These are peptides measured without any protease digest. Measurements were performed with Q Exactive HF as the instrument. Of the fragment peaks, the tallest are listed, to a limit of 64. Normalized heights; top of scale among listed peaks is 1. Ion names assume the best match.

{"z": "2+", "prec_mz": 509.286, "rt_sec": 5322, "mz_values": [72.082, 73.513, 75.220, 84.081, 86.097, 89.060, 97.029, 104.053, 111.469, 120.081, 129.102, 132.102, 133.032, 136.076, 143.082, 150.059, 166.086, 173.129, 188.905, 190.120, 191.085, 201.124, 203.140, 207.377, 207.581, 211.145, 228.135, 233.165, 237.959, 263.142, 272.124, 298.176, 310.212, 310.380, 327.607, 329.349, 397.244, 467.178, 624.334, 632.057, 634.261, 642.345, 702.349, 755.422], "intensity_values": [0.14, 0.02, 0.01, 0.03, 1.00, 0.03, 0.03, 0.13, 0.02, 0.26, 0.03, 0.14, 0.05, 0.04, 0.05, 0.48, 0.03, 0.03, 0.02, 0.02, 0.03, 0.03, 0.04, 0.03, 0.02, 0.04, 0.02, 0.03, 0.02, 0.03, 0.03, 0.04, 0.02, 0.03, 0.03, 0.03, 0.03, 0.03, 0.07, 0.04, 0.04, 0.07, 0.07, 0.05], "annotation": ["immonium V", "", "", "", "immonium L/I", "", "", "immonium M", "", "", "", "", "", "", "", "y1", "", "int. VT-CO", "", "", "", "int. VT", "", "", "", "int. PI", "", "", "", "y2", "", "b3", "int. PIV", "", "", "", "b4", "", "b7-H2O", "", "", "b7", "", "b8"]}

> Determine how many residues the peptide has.
10 residues in total.

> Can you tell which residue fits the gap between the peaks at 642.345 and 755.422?
Taking the difference yields 113.077, in agreement with leucine or isoleucine (L/I), residue mass 113.084.

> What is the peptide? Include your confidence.
SPIVTSGLIM
How sure: 98%
Other possibilities: none found